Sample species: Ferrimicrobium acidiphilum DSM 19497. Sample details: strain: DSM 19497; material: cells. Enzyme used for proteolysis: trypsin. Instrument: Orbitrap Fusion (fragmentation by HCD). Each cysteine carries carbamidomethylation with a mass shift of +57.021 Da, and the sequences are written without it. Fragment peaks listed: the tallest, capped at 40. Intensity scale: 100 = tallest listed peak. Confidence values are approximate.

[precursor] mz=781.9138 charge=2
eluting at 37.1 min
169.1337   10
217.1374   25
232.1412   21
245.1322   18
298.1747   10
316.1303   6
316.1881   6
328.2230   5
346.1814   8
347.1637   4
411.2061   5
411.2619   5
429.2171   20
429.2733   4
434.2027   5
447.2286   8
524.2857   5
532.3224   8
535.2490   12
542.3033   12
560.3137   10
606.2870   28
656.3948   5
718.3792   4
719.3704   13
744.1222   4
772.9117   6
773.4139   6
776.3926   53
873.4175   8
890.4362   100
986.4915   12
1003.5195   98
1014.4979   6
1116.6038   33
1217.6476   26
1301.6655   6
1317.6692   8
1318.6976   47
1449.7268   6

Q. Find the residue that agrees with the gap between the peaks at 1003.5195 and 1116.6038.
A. The interval measures 113.0843 and matches leucine or isoleucine (L/I), residue mass 113.0841.

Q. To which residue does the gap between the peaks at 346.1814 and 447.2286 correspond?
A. The residue mass of threonine (T) is 101.0477, which matches the gap of 101.0472.

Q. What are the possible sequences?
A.
1) IMTTLLNGLATSN[+0.9840]GR [99%]

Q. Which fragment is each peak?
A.
217.1374 a2+
232.1412 y2+
245.1322 b2+
298.1747 int TTL-H2O
316.1881 int TTL
328.2230 int TLL
346.1814 b3+
429.2171 b4-H2O+
429.2733 int TTLL
434.2027 y4+
447.2286 b4+
535.2490 y5+
542.3033 b5-H2O+
560.3137 b5+
606.2870 y6+
719.3704 y7+
772.9117 precursor-H2O++
773.4139 precursor-H2O++ isotope
776.3926 y8+
890.4362 y9+
986.4915 y10-NH3+
1003.5195 y10+
1116.6038 y11+
1217.6476 y12+
1301.6655 y13-NH3+
1318.6976 y13+